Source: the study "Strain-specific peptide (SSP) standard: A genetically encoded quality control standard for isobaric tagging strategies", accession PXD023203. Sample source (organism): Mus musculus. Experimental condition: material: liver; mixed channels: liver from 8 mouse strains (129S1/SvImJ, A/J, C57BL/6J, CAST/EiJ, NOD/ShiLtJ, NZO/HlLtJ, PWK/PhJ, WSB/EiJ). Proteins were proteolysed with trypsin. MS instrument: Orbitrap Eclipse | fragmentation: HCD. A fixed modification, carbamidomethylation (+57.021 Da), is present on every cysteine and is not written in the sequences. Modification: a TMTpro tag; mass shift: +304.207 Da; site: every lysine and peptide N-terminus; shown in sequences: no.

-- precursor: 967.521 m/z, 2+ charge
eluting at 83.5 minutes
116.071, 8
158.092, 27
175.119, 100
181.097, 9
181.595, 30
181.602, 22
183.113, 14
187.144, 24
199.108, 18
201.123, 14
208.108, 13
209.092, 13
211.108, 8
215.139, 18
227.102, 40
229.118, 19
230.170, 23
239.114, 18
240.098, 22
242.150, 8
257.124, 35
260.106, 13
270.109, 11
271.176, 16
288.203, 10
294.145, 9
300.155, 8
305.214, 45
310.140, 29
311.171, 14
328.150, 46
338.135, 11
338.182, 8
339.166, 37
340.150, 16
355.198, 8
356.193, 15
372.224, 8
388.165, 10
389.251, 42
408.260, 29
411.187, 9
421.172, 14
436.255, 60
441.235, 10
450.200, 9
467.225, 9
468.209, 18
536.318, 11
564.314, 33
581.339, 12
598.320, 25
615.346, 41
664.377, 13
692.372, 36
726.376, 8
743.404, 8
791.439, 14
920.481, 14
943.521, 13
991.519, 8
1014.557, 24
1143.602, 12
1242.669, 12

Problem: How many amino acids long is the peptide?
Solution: The peptide is 14 residues long.

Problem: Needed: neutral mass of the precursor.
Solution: Neutral mass = 2 × (m/z − 1.00728) = 1933.027 Da.

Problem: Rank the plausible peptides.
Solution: MQQVEASLQPETLR (0.99)

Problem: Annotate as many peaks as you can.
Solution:
158.092  y1-17
175.119  y1
183.113  SL-18 internal
187.144  TL-28 internal
199.108  PE-28 internal
201.123  SL internal
209.092  PE-18 internal
211.108  VE-18 internal
215.139  TL internal
227.102  PE internal
229.118  VE internal
242.150  LQ internal
257.124  QQ internal
271.176  y2-17
288.203  y2
300.155  VEA internal
305.214  cleaved tag
310.140  PET-18 internal
328.150  PET internal
356.193  QQV internal
372.224  y3-17
389.251  y3
408.260  a1
436.255  b1
441.235  PETL internal
536.318  a2
564.314  b2
598.320  y5-17
615.346  y5
664.377  a3
692.372  b3
726.376  y6-17
743.404  y6
791.439  b4
920.481  b5
943.521  y8
991.519  b6
1014.557  y9
1143.602  y10
1242.669  y11

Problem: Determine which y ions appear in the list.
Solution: y1, y2, y3, y5, y6, y8, y9, y10 and y11.

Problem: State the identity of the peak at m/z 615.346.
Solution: The m/z 615.346 peak is y5, meaning the last 5 residues (PETLR), charge 1+.